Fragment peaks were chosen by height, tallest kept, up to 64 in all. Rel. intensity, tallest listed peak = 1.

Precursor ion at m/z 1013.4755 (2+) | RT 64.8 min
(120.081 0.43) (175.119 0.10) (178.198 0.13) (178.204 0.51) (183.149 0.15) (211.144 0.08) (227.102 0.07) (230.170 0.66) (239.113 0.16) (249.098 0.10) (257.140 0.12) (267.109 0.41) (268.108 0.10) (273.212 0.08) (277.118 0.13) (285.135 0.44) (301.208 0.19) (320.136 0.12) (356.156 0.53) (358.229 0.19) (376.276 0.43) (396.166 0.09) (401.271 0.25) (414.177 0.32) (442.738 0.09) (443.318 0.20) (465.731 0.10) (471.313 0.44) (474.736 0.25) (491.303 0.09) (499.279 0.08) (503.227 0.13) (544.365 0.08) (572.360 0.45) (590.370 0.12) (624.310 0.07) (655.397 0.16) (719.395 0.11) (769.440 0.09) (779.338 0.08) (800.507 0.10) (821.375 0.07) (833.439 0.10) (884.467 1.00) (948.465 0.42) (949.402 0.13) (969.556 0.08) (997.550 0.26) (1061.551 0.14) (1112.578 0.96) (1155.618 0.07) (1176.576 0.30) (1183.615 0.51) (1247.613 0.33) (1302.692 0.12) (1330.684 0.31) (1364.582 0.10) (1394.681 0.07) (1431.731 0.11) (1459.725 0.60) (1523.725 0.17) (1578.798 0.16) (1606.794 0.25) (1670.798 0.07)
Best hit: [+229.1629]-AGLTM[+15.9949]NDIDAFEFHEA
Confidence: 0.99
Molecular formula: C86[13C]4H133N20[15N]O30S
Monoisotopic mass: 2024.9352 Da
Error: +0.6 ppm
Source protein: Trifunctional enzyme subunit beta, mitochondrial (Hadhb, Q99JY0)
Protein positions: 367-382
Organism: Mus musculus
Observed mass: 2024.936 Da
Termini: one end was not made by the enzyme
Matched peaks: 356.156 (y3 +HEA); 503.227 (y4 +F); 779.338 (y6 +FE); 301.208 (b1 +[+229.1629]-A); 358.229 (b2 +G); 471.313 (b3 +L); 572.360 (b4 +T); 719.395 (b5 +M[+15.9949]); 833.439 (b6 +N); 948.465 (b7 +D); 1061.551 (b8 +I); 1176.576 (b9 +D); 1247.613 (b10 +A); 1394.681 (b11 +F); 1523.725 (b12 +E); 1670.798 (b13 +F); 655.397 (b5-CH4SO); 769.440 (b6-CH4SO); 884.467 (b7-CH4SO); 997.550 (b8-CH4SO); 1112.578 (b9-CH4SO); 1183.615 (b10-CH4SO); 1330.684 (b11-CH4SO); 1459.725 (b12-CH4SO); 1606.794 (b13-CH4SO); 273.212 (a1); 443.318 (a3); 544.365 (a4); 396.166 (int. EFH-H2O); 414.177 (int. EFH); 120.081 (imm. F); 230.170 (tag ion)

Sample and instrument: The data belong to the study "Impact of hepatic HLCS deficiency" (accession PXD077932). This sample is of Mus musculus origin. Proteolysis: trypsin. Fragmentation by HCD; spectra measured on Orbitrap Fusion Lumos.